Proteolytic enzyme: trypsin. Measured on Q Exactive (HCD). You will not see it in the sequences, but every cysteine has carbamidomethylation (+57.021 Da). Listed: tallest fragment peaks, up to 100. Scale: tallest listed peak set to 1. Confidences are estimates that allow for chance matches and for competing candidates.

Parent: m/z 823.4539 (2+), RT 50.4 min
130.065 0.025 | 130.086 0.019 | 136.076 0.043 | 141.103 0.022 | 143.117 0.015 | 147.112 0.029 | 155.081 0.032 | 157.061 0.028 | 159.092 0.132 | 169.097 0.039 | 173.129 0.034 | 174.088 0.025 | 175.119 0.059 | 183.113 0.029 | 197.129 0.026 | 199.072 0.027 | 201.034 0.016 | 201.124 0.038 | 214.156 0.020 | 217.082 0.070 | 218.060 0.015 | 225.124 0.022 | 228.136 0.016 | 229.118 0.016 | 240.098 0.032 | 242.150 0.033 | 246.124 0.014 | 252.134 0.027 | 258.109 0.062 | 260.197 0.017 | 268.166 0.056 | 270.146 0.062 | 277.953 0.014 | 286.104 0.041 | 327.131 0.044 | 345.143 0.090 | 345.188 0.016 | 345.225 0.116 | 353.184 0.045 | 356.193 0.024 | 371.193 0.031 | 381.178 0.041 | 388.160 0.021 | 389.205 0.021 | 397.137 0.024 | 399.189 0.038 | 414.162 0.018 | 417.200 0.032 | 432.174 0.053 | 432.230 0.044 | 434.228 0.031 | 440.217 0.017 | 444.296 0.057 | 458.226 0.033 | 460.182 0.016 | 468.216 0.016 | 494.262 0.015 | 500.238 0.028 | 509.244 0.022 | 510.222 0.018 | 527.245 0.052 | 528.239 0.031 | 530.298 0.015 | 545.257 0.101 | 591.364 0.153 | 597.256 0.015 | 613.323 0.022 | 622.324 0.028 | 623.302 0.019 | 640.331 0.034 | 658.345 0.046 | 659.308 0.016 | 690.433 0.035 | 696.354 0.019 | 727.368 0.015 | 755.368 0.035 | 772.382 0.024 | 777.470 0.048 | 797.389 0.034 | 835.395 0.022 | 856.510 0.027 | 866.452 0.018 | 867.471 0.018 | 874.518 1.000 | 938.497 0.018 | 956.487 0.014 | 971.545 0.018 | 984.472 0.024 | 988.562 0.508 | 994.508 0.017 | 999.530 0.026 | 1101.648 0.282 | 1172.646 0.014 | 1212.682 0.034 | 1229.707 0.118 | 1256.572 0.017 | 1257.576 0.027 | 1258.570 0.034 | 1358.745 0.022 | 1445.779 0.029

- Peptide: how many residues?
  15 residues in total.

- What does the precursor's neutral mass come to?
  Neutral mass = 2 × (m/z − 1.00728) = 1644.893 Da.

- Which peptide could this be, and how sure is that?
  {"LSSEQLNPSVFVGLR": "99%"}

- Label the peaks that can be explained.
  175.12 = y1 +R; 345.23 = y3 +GL; 444.30 = y4 +V; 591.36 = y5 +F; 690.43 = y6 +V; 777.47 = y7 +S; 874.52 = y8 +P; 988.56 = y9 +N; 1101.65 = y10 +L; 1229.71 = y11 +Q; 1358.75 = y12 +E; 1445.78 = y13 +S; 201.12 = b2 +LS; 417.20 = b4 +SE; 545.26 = b5 +Q; 658.35 = b6 +L; 772.38 = b7 +N; 856.51 = y8-H2O; 971.55 = y9-NH3; 1212.68 = y11-NH3; 183.11 = b2-H2O; 270.15 = b3-H2O; 399.19 = b4-H2O; 527.25 = b5-H2O; 528.24 = b5-NH3; 640.33 = b6-H2O; 755.37 = b7-NH3; 173.13 = a2; 389.21 = a4; 199.07 = int SE-H2O; 214.16 = int QL-CO; 217.08 = int SE; 228.14 = int LN; 240.10 = int EQ-H2O; 242.15 = int QL; 258.11 = int EQ; 327.13 = int SEQ-H2O; 345.14 = int SEQ; 353.18 = int EQL-H2O; 356.19 = int QLN; 371.19 = int EQL; 432.17 = int SSEQ; 458.23 = int SEQL; 530.30 = int PSVFV

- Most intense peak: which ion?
  The peak at m/z 874.518 is assigned to y8, which represents the last 8 residues (PSVFVGLR), charge 1+.

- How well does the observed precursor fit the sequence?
  The calculated m/z comes out at 823.4490, for an error of +5.9 ppm.